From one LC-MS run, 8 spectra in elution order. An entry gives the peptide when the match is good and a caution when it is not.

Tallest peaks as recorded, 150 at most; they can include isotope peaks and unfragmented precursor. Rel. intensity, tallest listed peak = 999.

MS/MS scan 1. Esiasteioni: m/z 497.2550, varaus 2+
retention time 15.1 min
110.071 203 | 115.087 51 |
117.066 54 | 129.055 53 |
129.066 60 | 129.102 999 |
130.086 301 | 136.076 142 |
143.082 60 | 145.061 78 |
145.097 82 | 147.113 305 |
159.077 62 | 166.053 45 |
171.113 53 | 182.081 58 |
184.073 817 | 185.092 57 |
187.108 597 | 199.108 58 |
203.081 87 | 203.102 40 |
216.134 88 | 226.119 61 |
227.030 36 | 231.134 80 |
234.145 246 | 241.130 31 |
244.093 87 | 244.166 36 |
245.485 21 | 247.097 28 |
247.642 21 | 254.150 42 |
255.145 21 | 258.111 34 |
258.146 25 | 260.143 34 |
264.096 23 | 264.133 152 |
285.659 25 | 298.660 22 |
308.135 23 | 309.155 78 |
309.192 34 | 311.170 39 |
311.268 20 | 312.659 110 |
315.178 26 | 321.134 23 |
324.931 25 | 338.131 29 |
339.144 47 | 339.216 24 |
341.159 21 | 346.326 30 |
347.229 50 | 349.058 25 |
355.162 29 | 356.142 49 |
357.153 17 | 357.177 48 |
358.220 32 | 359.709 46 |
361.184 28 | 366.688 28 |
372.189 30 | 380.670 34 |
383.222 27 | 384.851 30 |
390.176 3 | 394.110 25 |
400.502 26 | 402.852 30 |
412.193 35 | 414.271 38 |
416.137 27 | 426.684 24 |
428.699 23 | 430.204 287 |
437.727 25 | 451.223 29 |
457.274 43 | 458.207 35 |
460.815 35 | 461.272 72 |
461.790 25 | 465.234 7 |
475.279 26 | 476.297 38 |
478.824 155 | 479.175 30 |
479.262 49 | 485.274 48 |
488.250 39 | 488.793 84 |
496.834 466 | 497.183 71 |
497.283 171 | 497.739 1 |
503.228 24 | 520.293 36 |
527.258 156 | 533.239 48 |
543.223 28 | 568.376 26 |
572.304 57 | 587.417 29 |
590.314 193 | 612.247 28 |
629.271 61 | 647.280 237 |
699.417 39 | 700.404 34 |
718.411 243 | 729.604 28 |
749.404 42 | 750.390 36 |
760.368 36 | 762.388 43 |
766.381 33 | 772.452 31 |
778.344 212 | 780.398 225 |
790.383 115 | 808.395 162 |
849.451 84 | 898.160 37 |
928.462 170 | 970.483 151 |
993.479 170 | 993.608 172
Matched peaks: 147.113 is y1 +K | 234.145 is y2 +S | 347.229 is y3 +I | 461.272 is y4 +N | 590.314 is y5 +E | 718.411 is y6 +K | 359.709 is y6 2+ | 849.451 is y7 +M | 145.061 is b2 +GS | 533.239 is b5 +MKE | 647.280 is b6 +N | 760.368 is b7 +I | 129.102 is y1-H2O | 130.086 is y1-NH3 | 216.134 is y2-H2O | 572.304 is y5-H2O | 700.404 is y6-H2O | 629.271 is b6-H2O | 117.066 is a2 | 488.250 is precursor-H2O 2+ | 357.177 is int(ENI) | 372.189 is int(KEN) | 485.274 is int(KENI) | 503.228 is int(MKEN)
Matches:
  GSMKENISK, probability 0.99
Molecular formula: C40H72N12O15S; Error: -0.6 ppm; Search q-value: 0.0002; Order not fixed by the main ion series: G1-S2

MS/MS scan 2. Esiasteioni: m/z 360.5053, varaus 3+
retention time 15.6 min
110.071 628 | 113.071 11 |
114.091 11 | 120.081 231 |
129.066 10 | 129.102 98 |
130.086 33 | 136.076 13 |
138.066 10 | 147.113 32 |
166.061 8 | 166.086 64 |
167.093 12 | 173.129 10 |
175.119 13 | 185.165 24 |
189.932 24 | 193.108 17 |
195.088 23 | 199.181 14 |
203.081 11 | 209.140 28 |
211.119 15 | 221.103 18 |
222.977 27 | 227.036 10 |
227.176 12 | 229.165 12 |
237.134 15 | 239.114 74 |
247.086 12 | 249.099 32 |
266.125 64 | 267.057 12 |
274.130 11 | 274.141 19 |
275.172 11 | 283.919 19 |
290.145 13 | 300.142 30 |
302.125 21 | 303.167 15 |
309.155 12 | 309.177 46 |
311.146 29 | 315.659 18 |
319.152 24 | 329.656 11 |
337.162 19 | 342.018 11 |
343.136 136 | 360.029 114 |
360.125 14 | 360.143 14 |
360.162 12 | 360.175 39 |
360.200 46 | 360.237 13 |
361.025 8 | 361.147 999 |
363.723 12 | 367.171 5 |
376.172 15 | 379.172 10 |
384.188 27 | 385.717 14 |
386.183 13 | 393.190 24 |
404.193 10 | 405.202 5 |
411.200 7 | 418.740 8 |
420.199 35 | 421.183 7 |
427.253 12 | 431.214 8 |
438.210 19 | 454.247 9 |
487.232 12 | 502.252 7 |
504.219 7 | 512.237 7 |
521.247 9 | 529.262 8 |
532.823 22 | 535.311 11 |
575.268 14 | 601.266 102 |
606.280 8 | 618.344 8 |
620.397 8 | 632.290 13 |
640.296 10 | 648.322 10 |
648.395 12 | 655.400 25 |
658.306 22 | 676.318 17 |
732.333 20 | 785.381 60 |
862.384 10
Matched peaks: 166.086 is y1 +F | 404.193 is y3 +HT | 266.125 is b2 +HQ | 337.162 is b3 +A | 438.210 is b4 +T | 575.268 is b5 +H | 676.318 is b6 +T | 386.183 is y3-H2O | 487.232 is y4-H2O | 249.099 is b2-NH3 | 319.152 is b3-H2O | 420.199 is b4-H2O | 421.183 is b4-NH3 | 658.306 is b6-H2O | 329.656 is b6-H2O 2+ | 648.322 is a6 | 211.119 is int(TH-CO) | 221.103 is int(TH-H2O) | 239.114 is int(TH) | 376.172 is int(HTH) | 411.200 is int(ATHT) | 110.071 is imm H | 120.081 is imm F
Matches:
  HQATHTHTF, probability 0.99
Molecular formula: C47H66N16O14; Error: -0.3 ppm; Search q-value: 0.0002; Order not fixed by the main ion series: H1-Q2, H7-T8

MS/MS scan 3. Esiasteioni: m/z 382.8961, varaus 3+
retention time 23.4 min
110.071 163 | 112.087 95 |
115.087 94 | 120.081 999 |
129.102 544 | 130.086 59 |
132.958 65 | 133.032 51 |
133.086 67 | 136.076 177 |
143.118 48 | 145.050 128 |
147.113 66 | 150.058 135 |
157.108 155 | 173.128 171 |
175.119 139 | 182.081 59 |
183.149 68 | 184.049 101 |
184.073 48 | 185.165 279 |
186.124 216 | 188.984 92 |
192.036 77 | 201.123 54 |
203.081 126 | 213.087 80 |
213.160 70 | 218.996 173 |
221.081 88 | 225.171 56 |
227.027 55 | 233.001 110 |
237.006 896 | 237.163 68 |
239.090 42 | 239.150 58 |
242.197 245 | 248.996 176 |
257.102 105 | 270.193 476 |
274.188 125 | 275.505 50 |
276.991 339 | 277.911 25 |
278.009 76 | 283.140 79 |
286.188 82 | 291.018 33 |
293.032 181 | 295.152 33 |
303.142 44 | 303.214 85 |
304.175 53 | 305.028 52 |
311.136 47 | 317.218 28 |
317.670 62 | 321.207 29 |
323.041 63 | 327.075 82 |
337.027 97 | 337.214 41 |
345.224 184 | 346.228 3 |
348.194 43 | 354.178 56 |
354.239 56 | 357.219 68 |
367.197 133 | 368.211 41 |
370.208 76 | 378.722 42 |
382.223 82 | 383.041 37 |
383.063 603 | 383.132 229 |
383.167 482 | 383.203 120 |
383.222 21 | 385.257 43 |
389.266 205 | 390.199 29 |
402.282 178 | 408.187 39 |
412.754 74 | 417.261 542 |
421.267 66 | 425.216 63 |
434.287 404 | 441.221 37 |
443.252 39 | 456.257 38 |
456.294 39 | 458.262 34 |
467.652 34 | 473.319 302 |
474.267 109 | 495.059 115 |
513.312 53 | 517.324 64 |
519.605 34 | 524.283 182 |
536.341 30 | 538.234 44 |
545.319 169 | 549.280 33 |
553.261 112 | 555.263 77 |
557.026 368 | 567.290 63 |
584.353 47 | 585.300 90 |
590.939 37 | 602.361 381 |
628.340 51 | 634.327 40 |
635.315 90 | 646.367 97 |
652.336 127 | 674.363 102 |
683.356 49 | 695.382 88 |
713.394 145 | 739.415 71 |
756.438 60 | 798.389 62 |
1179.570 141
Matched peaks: 147.113 is y1 +K | 303.214 is y2 +R | 402.282 is y3 +V | 473.319 is y4 +A | 237.163 is y4 2+ | 602.361 is y5 +E | 270.193 is b2 +RI | 417.261 is b3 +F | 545.319 is b4 +Q | 674.363 is b5 +E | 129.102 is y1-H2O | 130.086 is y1-NH3 | 286.188 is y2-NH3 | 385.257 is y3-NH3 | 456.294 is y4-NH3 | 584.353 is y5-H2O | 713.394 is y6-NH3 | 242.197 is a2 | 389.266 is a3 | 517.324 is a4 | 646.367 is a5 | 456.257 is int(EAVR) | 112.087 is imm R-NH3 | 120.081 is imm F
Matches:
  RIFQEAVRK, probability 0.99
Molecular formula: C51H87N17O13; Error: -0.4 ppm; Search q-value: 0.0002; Order not fixed by the main ion series: R1-I2

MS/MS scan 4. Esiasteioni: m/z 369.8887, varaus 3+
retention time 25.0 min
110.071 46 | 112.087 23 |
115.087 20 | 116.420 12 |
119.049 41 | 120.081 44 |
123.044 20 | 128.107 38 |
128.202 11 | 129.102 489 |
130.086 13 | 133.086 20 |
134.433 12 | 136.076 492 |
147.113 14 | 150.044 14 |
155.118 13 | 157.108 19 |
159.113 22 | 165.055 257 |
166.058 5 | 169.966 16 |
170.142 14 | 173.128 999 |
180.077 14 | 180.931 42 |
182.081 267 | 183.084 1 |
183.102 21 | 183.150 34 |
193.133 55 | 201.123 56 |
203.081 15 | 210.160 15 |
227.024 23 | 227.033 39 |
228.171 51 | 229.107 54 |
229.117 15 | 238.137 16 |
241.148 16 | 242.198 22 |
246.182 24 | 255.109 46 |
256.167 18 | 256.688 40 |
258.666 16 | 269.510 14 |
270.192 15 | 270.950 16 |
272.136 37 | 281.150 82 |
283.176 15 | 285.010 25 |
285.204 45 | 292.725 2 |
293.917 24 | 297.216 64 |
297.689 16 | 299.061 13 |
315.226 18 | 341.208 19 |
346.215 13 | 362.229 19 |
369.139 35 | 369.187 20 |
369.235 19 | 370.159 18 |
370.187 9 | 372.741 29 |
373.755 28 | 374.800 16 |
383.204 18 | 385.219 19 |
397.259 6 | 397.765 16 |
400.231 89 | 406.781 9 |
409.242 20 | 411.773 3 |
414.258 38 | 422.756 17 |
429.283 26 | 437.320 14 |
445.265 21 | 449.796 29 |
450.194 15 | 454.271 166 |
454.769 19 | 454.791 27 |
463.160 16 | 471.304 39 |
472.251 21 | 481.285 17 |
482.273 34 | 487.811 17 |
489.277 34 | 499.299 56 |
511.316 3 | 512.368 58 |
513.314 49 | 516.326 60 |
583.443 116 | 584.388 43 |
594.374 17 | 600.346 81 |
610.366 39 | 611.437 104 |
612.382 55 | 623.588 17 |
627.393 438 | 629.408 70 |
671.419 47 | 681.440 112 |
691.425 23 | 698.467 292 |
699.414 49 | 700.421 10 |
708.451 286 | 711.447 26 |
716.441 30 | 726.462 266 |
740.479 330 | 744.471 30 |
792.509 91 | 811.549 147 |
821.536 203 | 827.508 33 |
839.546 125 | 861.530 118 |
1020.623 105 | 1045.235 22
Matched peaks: 182.081 is y1 +Y | 281.150 is y2 +V | 409.242 is y3 +K | 792.509 is y6 +RKV | 454.271 is y7 2+ +D | 1020.623 is y8 +L | 201.123 is b2 +SL | 472.251 is b4 +DR | 600.346 is b5 +K | 699.414 is b6 +V | 827.508 is b7 +K | 414.258 is b7 2+ | 445.265 is y7-H2O 2+ | 341.208 is b6-H2O 2+ | 454.791 is b8-H2O 2+ | 173.128 is a2 | 671.419 is a6 | 385.219 is int(LDR) | 400.231 is int(DRK) | 499.299 is int(DRKV) | 512.368 is int(RKVK) | 513.314 is int(LDRK) | 112.087 is imm R-NH3 | 136.076 is imm Y | 183.084 is y1 isotope | 454.769 is y7 2+ isotope | 700.421 is b6 isotope
Matches:
  SLDRKVKVY, probability 0.99
Molecular formula: C50H86N14O14; Error: -0.5 ppm; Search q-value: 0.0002; Order not fixed by the main ion series: none

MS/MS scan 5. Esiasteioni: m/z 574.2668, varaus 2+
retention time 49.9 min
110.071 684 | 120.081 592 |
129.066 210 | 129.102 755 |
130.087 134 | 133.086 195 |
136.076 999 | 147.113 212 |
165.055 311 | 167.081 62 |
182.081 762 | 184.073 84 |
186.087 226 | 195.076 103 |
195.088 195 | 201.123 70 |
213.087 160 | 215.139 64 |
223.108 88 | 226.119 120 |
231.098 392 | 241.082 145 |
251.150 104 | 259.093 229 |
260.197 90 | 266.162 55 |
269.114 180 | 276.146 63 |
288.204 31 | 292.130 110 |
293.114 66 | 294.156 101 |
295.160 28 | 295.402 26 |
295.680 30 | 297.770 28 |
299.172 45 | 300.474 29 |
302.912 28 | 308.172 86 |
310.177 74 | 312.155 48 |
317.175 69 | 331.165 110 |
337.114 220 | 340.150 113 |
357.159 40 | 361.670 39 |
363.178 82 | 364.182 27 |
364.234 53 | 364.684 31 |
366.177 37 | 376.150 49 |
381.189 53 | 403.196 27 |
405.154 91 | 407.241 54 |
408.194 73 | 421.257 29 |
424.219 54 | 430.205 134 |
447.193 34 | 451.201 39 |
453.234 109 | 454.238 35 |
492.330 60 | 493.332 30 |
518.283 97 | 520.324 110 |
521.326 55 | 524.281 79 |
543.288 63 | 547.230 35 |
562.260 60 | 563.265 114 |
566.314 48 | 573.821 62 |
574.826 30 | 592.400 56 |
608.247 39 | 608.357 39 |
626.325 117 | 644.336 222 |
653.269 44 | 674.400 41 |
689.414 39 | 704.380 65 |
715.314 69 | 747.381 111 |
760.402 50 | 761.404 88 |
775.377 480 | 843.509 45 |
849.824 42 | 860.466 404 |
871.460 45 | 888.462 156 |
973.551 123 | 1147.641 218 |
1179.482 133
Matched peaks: 182.081 is y1 +Y | 310.177 is y2 +K | 424.219 is y3 +N | 186.087 is b2 +GQ | 299.172 is b3 +L | 120.081 is imm F | 136.076 is imm Y
Matches:
  GQLMFM[Oxidation]NKY, probability 0.65
  GQLM[Oxidation]FMNKY, probability 0.30
Localization is not certain.

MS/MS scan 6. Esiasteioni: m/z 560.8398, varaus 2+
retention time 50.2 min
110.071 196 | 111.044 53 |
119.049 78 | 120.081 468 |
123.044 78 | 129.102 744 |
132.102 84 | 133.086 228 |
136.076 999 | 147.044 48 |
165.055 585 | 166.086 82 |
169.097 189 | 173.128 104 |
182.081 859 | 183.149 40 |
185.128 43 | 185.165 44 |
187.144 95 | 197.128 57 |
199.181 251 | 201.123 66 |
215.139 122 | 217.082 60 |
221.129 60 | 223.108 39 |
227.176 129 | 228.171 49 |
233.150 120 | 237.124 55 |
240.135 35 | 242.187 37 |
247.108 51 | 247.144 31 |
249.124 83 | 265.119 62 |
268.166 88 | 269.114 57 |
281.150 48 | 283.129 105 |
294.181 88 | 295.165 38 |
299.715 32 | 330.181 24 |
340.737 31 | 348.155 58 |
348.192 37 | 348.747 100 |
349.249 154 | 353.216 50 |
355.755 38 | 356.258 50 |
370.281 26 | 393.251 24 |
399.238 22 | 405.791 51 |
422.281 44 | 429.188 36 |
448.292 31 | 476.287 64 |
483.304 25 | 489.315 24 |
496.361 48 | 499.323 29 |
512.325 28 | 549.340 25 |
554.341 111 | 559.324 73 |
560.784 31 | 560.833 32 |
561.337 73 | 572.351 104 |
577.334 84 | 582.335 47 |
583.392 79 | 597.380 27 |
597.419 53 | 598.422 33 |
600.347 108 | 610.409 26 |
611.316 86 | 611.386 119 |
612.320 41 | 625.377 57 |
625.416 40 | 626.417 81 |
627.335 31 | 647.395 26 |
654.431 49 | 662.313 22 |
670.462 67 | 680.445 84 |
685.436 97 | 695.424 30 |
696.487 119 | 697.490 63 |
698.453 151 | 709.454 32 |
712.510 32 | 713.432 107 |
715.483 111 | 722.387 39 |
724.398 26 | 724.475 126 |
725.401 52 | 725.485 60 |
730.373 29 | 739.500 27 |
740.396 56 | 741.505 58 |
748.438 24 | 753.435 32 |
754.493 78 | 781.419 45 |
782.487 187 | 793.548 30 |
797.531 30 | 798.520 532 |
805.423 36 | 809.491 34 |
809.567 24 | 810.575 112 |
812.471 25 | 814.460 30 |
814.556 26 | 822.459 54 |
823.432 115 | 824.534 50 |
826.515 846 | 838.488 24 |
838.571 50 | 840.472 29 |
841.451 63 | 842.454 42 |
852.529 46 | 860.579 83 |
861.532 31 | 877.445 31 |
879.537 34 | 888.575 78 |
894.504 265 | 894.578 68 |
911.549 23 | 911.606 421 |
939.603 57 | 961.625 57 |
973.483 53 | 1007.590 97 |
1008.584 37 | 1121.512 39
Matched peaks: 182.081 is y1 +Y | 295.165 is y2 +I | 781.419 is y6 | 894.504 is y7 +I | 1007.590 is y8 +L | 227.176 is b2 +IL | 496.361 is b4 +IR | 698.453 is b6 +TT | 826.515 is b7 +Q | 939.603 is b8 +I | 680.445 is b6-H2O | 809.491 is b7-NH3 | 199.181 is a2 | 670.462 is a6 | 798.520 is a7 | 911.606 is a8 | 136.076 is imm Y
Matches:
  ILIRTTQIY, probability 0.99
Molecular formula: C52H89N13O14; Error: -0.1 ppm; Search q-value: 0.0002; Order not fixed by the main ion series: none

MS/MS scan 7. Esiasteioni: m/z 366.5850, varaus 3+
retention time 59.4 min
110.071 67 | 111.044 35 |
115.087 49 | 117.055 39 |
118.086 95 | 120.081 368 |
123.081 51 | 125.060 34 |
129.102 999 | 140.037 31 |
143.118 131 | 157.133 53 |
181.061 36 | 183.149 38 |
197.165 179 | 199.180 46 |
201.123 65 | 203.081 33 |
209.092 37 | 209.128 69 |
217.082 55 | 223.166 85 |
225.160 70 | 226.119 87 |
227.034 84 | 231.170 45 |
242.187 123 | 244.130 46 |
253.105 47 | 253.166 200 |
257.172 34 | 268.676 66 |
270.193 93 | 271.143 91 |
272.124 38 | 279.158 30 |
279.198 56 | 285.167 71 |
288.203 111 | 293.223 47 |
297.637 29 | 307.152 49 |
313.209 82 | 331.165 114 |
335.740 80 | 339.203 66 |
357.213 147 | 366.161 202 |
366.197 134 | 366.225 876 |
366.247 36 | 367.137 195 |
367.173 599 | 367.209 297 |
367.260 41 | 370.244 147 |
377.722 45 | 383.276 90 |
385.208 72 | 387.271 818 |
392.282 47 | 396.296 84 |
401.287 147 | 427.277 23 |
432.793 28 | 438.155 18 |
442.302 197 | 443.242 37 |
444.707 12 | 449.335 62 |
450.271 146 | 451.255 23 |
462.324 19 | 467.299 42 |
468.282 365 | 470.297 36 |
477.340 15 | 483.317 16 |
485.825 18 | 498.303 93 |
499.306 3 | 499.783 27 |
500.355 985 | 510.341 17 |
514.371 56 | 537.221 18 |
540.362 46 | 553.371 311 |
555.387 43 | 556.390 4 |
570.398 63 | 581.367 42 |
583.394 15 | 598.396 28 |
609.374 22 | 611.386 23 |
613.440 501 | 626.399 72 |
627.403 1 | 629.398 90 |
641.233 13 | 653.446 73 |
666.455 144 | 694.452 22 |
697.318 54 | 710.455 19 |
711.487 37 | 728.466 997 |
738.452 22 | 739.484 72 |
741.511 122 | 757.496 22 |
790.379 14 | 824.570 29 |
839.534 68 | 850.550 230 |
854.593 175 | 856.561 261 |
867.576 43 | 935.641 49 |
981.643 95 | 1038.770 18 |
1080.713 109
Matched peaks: 118.086 is y1 +V | 231.170 is y2 +L | 387.271 is y3 +R | 500.355 is y4 +I | 613.440 is y5 +L | 728.466 is y6 +D | 856.561 is y7 +K | 242.187 is b2 +KL | 598.396 is b5 +KDL | 867.576 is b7 +IR | 370.244 is y3-NH3 | 710.455 is y6-H2O | 839.534 is y7-NH3 | 225.160 is b2-NH3 | 467.299 is b4-H2O | 468.282 is b4-NH3 | 581.367 is b5-NH3 | 694.452 is b6-NH3 | 850.550 is b7-NH3 | 570.398 is a5 | 244.130 is int(KD) | 270.193 is int(IR) | 357.213 is int(LKD) | 383.276 is int(LIR) | 470.297 is int(LKDL) | 498.303 is int(DLIR) | 499.306 is int(DLIR) isotope
Matches:
  KLKDLIRLV, probability 0.99
Molecular formula: C51H96N14O12; Error: -0.0 ppm; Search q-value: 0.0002; Order not fixed by the main ion series: K1-L2

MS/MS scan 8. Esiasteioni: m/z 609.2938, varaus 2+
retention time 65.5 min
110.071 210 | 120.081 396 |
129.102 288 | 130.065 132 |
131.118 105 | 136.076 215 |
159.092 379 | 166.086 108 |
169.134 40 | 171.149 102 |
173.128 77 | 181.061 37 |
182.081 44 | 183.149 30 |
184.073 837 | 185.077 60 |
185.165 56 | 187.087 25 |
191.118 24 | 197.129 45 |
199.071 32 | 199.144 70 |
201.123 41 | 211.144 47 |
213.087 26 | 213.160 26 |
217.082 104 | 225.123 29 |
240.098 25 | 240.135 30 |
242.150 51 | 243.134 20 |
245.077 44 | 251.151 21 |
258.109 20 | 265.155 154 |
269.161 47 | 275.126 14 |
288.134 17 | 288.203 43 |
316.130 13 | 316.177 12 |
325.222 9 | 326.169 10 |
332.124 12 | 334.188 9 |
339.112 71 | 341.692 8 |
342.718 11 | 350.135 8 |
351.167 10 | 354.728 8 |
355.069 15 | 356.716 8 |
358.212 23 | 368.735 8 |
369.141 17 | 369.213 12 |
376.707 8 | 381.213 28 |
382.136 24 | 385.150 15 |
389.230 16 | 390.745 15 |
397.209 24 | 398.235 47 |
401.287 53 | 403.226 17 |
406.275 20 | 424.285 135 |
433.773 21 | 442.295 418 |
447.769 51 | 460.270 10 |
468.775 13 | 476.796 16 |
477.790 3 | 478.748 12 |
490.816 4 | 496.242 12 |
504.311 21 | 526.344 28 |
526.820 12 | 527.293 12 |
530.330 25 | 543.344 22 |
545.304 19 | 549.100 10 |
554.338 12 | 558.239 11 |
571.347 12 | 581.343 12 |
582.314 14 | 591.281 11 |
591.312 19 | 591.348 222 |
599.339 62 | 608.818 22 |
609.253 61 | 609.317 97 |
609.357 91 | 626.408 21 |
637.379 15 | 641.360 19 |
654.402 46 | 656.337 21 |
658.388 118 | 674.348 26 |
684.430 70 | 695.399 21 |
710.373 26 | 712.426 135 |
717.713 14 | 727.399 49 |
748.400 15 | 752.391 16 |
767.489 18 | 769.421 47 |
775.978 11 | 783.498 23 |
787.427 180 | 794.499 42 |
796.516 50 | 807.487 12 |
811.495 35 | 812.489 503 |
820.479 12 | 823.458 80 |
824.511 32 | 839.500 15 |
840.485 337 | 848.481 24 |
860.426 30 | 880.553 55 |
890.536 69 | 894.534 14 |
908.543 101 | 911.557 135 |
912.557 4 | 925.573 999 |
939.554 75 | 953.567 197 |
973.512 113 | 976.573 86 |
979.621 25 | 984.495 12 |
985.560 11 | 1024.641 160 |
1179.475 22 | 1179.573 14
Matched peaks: 288.203 is y2 +RL | 401.287 is y3 +I | 530.330 is y4 +E | 658.388 is y5 +Q | 787.427 is y6 +E | 973.512 is y7 +W | 245.077 is b2 +DE | 641.360 is y5-NH3 | 769.421 is y6-H2O | 478.748 is y7-NH3 2+ | 217.082 is a2 | 159.092 is imm W
Matches:
  DEWEQEIRL, probability 0.90
Molecular formula: C53H80N14O19; Error: +0.5 ppm; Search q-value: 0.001; Order not fixed by the main ion series: D1-E2, R8-L9
Probable second peptide in the scan: LQKRQWIVF, 2+, precursor 609.36. Ions: 166.086 is y1 | 242.150 is b2 | 265.155 is y2 | 526.344 is b4 | 654.402 is b5 | 840.485 is b6 | 848.481 is y6 | 953.567 is b7 | 976.573 is y7

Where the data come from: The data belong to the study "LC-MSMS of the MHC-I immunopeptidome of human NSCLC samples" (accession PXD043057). Derived from Homo sapiens. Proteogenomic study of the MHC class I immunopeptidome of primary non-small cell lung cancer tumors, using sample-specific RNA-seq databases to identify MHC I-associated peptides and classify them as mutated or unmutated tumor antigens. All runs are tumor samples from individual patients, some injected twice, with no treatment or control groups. Frozen tumor tissue homogenized in CHAPS lysis buffer; MHC I complexes immunoprecipitated with W6/32 antibody beads, acid-eluted, peptides desalted on C18 stage tips; label-free nanoLC-MS/MS (C18, positive mode) on Q Exactive HF or Orbitrap Exploris 480. Recorded for this sample: material: lung tumor tissue; clinical group: non-small cell lung carcinoma; extract: MHC class I immunoprecipitation (W6/32), eluted peptides. Take into account that no protease digestion was applied to these peptides.